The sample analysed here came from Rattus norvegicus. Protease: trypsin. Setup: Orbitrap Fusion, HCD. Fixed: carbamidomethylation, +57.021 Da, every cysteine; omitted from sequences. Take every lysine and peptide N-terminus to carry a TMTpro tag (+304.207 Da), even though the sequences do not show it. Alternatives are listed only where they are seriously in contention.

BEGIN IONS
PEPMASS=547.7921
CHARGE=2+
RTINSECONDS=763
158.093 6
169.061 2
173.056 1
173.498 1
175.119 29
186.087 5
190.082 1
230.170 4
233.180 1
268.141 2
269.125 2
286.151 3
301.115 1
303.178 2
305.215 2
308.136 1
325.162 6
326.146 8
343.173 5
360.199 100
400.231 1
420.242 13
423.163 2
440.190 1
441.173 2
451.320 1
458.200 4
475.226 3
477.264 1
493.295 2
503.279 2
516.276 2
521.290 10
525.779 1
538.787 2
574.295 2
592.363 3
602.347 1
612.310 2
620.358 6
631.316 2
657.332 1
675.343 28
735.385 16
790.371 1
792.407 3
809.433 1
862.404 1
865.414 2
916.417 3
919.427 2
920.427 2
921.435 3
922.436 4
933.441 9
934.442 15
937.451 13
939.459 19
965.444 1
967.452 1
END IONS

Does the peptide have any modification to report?
Nope.

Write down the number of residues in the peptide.
Residues: 7.

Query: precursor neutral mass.
1093.570 Da, found by subtracting 1.00728 from the m/z and multiplying the difference by 2.

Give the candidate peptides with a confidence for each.
DTVDGQR 99%

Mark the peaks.
158.09 -> y(1)-NH3; 173.06 -> DG internal; 175.12 -> y(1); 186.09 -> GQ internal; 286.15 -> y(2)-NH3; 301.12 -> DGQ internal; 303.18 -> y(2); 305.22 -> tag ion; 343.17 -> y(3)-NH3; 360.20 -> y(3); 420.24 -> b(1); 458.20 -> y(4)-NH3; 475.23 -> y(4); 493.30 -> a(2); 503.28 -> b(2)-H2O; 521.29 -> b(2); 538.79 -> precursor-H2O++; 574.30 -> y(5); 592.36 -> a(3); 602.35 -> b(3)-H2O; 620.36 -> b(3); 657.33 -> y(6)-H2O; 675.34 -> y(6); 735.39 -> b(4); 792.41 -> b(5)

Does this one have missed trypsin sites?
The peptide contains none.

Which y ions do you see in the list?
y1, y2, y3, y4, y5 and y6.

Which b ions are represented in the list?
b1, b2, b3, b4 and b5.